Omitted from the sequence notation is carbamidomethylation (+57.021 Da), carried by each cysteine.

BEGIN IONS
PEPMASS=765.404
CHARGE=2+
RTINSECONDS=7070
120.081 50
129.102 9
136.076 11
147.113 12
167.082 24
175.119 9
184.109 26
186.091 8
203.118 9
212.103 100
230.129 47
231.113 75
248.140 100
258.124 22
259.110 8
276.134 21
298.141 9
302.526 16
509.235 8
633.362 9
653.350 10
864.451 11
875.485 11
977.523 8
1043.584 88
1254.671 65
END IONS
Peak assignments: {"120.081": "imm F", "129.102": "y(1)-H2O", "147.113": "y(1)", "184.109": "internal-PN-CO", "212.103": "internal-PN", "248.140": "a(2)", "258.124": "b(2)-H2O", "259.110": "b(2)-NH3", "276.134": "b(2)", "298.141": "internal-PAE", "509.235": "internal-PNPAE", "633.362": "y(5)", "653.350": "internal-PAELLE", "875.485": "y(7)", "1043.584": "y(9)", "1254.671": "y(11)"}
Match: QFPNPAELLELMK
Estimated confidence: probable, 90%
Cleavages seen: 5 of 12 | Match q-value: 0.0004 | Precursor neutral mass: 1528.793 Da | Order taken from the database: Q1-F2, P3-N4, P5-A6, E7-L8, L9-M12

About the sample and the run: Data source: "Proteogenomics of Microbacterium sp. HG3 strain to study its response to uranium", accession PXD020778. Species: Microbacterium sp. Sample conditions: strain: HG3. The sample was digested using trypsin. Recorded on Q Exactive HF.